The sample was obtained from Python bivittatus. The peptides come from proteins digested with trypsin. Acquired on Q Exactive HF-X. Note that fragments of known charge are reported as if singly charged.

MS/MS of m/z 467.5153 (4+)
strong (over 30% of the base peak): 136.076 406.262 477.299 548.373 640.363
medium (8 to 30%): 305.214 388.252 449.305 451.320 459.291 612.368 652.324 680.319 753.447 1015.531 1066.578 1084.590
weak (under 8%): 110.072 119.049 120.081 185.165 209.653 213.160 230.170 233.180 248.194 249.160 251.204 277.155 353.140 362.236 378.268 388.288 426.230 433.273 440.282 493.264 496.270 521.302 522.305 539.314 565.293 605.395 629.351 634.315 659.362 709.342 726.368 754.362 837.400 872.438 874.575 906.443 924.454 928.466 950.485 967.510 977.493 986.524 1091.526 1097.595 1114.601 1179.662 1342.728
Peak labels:
451.320 y1 +K(tmtpro)
548.373 y2 +P
1015.531 y6
1114.601 y7 +V
406.262 b1 +(tmtpro)-T
477.299 b2 +A
640.363 b3 +Y
753.447 b4 +L
459.291 b2-H2O
378.268 a1
449.305 a2
612.368 a3
185.165 int. LV-CO
213.160 int. LV
249.160 int. YL-CO
277.155 int. YL
136.076 Y immonium
305.214 tag ion
Ranking:
  (tmtpro)-TAYLVIQDSPK(tmtpro) and an aluminium ion in place of three protons (+23.958 Da), position not fixed by the fragments | good
From protein: PLIalpha-like protein (LOC103057958, A0A9F2MVS8); Observed mass: 1866.032 Da